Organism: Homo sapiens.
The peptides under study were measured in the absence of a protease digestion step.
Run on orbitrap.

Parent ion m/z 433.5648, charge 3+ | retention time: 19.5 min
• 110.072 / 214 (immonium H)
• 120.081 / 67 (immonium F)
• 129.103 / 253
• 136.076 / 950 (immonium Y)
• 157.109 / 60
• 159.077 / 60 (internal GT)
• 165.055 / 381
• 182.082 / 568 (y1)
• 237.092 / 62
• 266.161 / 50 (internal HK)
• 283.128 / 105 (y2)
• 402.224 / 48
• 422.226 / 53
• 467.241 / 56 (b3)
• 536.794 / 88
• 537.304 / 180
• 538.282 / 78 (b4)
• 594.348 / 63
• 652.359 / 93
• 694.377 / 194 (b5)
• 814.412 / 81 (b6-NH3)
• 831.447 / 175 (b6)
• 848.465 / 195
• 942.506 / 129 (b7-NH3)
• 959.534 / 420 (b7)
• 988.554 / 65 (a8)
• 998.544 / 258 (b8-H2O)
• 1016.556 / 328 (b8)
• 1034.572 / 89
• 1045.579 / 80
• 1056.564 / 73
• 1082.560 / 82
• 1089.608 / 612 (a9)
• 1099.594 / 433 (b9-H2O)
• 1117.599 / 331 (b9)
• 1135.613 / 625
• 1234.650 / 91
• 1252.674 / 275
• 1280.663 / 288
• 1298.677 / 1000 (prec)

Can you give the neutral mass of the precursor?
1297.673 Da, from (m/z − 1.00728) × 3.

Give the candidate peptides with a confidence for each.
  RYFARHKGTY (very strong)